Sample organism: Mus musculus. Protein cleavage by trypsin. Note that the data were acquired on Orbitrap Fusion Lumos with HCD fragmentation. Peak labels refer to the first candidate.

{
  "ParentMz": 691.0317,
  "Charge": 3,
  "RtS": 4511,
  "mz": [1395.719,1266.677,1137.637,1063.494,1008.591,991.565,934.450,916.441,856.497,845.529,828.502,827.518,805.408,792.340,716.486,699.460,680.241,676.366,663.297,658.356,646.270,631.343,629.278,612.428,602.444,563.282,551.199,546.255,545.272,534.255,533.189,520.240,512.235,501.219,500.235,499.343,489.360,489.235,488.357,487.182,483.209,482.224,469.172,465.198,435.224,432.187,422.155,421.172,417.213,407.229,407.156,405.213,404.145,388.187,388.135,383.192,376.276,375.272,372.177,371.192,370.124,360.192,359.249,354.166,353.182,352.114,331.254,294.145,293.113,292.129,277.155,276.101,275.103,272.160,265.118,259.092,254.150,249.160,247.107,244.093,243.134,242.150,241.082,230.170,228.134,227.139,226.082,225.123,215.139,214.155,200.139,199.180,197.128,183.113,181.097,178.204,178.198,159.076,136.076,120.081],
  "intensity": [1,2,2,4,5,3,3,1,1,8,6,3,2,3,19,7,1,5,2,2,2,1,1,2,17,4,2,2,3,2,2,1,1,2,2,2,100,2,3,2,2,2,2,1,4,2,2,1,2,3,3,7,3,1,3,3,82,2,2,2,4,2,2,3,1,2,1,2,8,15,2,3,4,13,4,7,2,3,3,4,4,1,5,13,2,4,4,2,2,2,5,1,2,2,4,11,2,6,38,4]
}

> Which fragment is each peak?
376.276 y1 | 489.360 y2 | 602.444 y3 | 716.486 y4 | 845.529 y5 | 1008.591 y6 | 1137.637 y7 | 1266.677 y8 | 1395.719 y9 | 159.076 b2 | 272.160 b3 | 435.224 b4 | 563.282 b5 | 676.366 b6 | 805.408 b7 | 934.450 b8 | 1063.494 b9 | 359.249 y1-NH3 | 699.460 y4-NH3 | 827.518 y5-H2O | 828.502 y5-NH3 | 991.565 y6-NH3 | 254.150 b3-H2O | 417.213 b4-H2O | 545.272 b5-H2O | 546.255 b5-NH3 | 658.356 b6-H2O | 916.441 b8-H2O | 407.229 a4 | 200.139 int NL-CO | 214.155 int QL-CO | 215.139 int LE-CO | 225.123 int LE-H2O | 226.082 int EN-H2O | 228.134 int NL | 241.082 int EE-H2O | 242.150 int QL | 243.134 int LE | 244.093 int EN | 249.160 int IY-CO | 259.092 int EE | 265.118 int EY-CO | 275.103 int EY-H2O | 277.155 int IY | 292.129 int YQ | 293.113 int EY | 353.182 int QLE-H2O | 354.166 int LEE-H2O | 370.124 int EEE-H2O | 371.192 int QLE | 372.177 int LEE | 388.135 int EEE | 404.145 int EEY-H2O | 405.213 int IYQ | 407.156 int YEN | 422.155 int EEY | 500.235 int QLEE | 501.219 int LEEE | 520.240 int YENL | 534.255 int YQLE | 551.199 int EEEY | 136.076 imm Y | 230.170 whole tag

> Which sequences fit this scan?
SAIYQLEEEYENLLK[TMT6plex] (99%)

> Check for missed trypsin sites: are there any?
None.

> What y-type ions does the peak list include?
y1, y2, y3, y4, y5, y6, y7, y8 and y9.